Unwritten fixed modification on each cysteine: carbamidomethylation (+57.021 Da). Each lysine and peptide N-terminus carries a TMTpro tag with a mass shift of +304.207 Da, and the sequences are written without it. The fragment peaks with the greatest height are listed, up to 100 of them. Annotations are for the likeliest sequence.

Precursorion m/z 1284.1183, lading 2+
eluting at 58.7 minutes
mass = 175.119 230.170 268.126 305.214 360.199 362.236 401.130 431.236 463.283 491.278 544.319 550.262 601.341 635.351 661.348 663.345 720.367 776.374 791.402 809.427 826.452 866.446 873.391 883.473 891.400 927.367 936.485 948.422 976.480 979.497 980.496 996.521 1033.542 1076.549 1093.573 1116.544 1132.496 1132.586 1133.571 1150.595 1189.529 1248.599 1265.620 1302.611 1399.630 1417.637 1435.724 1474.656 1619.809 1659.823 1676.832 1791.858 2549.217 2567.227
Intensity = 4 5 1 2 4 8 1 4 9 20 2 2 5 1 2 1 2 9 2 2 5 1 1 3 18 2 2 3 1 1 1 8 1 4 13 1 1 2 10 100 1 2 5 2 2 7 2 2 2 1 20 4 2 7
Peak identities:
- 175.119: y1
- 305.214: cleaved tag
- 360.199: y3
- 362.236: b1
- 401.130: int(P(ox)GDD)
- 431.236: y4
- 463.283: a2
- 491.278: b2
- 544.319: y5
- 550.262: int(PP(ox)GPQG)
- 601.341: y6
- 661.348: b4
- 776.374: b5
- 809.427: y8-NH3
- 826.452: y8
- 866.446: y9-NH3
- 873.391: b6-H2O
- 883.473: y9
- 891.400: b6
- 948.422: b7
- 979.497: y10-NH3
- 980.496: y10-NH3 M+1
- 996.521: y10
- 1076.549: y11-NH3
- 1093.573: y11
- 1132.496: b9
- 1133.571: y12-NH3
- 1150.595: y12
- 1189.529: b10
- 1248.599: y13-NH3
- 1265.620: y13
- 1302.611: b11
- 1399.630: b12-H2O
- 1417.637: b12
- 1435.724: y15
- 1474.656: b13
- 1619.809: y17
- 1676.832: y18
- 1791.858: y19
- 2567.227: prec
Peptide: GEP(ox)GDDGPSGLDGPP(ox)GPQGLAGQR 75%
Observed mass: 2566.222 Da

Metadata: Sample source (organism): Mus musculus. Conditions of this sample: material: chondrocytes; extract: total protein (unenriched); fraction: 08. Proteins were subjected to digestion with trypsin. Spectrometer: Orbitrap Fusion Lumos.